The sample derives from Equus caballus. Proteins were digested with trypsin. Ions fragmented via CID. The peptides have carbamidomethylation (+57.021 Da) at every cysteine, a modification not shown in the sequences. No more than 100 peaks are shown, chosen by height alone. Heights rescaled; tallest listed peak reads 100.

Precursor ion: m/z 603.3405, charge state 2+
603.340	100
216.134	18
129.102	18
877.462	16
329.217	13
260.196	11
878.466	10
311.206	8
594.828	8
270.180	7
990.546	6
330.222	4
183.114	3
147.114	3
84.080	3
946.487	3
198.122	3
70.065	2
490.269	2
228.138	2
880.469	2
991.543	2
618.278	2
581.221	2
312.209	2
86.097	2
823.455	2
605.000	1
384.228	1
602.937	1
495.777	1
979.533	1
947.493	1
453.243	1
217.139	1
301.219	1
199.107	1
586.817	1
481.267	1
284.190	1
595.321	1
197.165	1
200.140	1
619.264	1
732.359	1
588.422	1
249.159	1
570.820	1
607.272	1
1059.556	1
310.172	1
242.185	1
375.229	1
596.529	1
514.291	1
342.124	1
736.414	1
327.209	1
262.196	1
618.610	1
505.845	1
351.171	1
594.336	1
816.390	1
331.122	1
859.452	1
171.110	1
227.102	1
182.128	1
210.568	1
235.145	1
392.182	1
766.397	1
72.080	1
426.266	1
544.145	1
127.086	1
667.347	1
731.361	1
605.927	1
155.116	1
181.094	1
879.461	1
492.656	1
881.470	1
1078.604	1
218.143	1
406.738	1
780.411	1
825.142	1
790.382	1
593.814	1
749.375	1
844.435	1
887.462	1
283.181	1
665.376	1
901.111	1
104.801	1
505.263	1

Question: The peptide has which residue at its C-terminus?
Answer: Lysine, written K.

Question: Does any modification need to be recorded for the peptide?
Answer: No, none.

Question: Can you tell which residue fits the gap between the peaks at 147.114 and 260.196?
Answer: The match is leucine or isoleucine (L/I): gap 113.082, residue mass 113.084.

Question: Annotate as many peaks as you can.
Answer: 147.114 [y_1 +K]; 260.196 [y_2 +I]; 780.411 [y_6]; 877.462 [y_7 +P]; 990.546 [y_8 +L]; 495.777 [y_8^2]; 216.134 [b_2 +SK]; 329.217 [b_3 +L]; 426.266 [b_4 +P]; 946.487 [b_8]; 129.102 [y_1-H2O]; 242.185 [y_2-H2O]; 859.452 [y_7-H2O]; 198.122 [b_2-H2O]; 199.107 [b_2-NH3]; 311.206 [b_3-H2O]; 301.219 [a_3]; 594.336 [p-H2O^2]; 594.828 [p-NH3^2]; 603.340 [p^2]; 227.102 [int PE]; 392.182 [int YLD]; 505.263 [int YLDI]; 618.278 [int PEYLD]; 731.361 [int PEYLDI]; 70.065 [immonium P]; 84.080 [immonium K-NH3]; 86.097 [immonium L/I]; 217.139 [b_2 13C]; 218.143 [b_2 13C2]; 312.209 [b_3-H2O 13C]; 330.222 [b_3 13C]; 878.466 [y_7 13C]; 879.461 [y_7 13C2]; 947.493 [b_8 13C]; 991.543 [y_8 13C]

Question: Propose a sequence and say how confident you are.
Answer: SKLPEYLDIK (confidence 0.99)